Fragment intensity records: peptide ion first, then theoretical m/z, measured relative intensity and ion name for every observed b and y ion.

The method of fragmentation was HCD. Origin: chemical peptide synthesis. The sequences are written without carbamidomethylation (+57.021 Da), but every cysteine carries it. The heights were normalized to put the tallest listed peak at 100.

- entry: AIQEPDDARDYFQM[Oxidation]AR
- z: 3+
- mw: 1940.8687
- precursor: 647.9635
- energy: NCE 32
#m/z  Relative intensity  Annotation
750.830  100  y12++
587.277  43  y9++
879.381  36  y14++
815.352  27  y13++
185.128  26  b2
644.791  19  y10++
313.187  16  b3
175.119  9  y1
702.304  9  y11++
831.382  6  y6
521.250  4  y4
246.156  3  y2
442.230  3  b4
668.318  3  y5
775.350  3  b13++
946.409  3  y7
393.191  1  y3
END

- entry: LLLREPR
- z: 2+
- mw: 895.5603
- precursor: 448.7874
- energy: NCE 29
#m/z  Relative intensity  Annotation
272.172  100  y2
625.403  58  b5
175.119  27  y1
401.214  13  y3
496.361  13  b4
227.175  9  b2
335.703  2  y5++
392.245  2  y6++
722.456  2  b6
END

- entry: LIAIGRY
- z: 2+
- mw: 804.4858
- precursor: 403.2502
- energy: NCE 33
#m/z  Relative intensity  Annotation
579.325  100  y5
508.288  15  y4
692.409  12  y6
227.175  11  b2
395.204  10  y3
182.081  2  y1
298.213  2  b3
END

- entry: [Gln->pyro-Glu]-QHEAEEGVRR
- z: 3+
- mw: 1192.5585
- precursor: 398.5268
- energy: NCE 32
#m/z  Relative intensity  Annotation
473.241  100  y8++
408.720  72  y7++
249.098  70  b2
244.159  34  y4++
308.680  27  y5++
378.141  22  b3
175.119  20  y1
373.201  11  y6++
449.178  11  b4
578.221  5  b5
487.310  3  y4
510.231  2  b9++
541.771  1  y9++
616.353  1  y5
707.263  1  b6
END

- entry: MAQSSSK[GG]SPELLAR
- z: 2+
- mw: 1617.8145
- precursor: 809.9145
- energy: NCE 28
#m/z  Relative intensity  Annotation
785.452  100  y7
698.420  84  y6
1288.686  79  y11
1201.654  62  y10
1114.621  61  y9
1027.589  34  y8
331.143  31  b3
744.394  27  y13++
708.876  25  y12++
644.846  20  y11++
921.409  20  b8
246.156  19  y2
359.240  15  y3
418.175  14  b4
834.377  14  b7
175.119  12  y1
203.085  11  b2
472.324  11  y4
601.330  8  y10++
1416.744  7  y12
505.208  6  b5
557.814  6  y9++
1373.673  6  b12
1260.589  5  b11
1444.710  4  b13
592.240  3  b6
1147.505  3  b10
514.298  2  y8++
END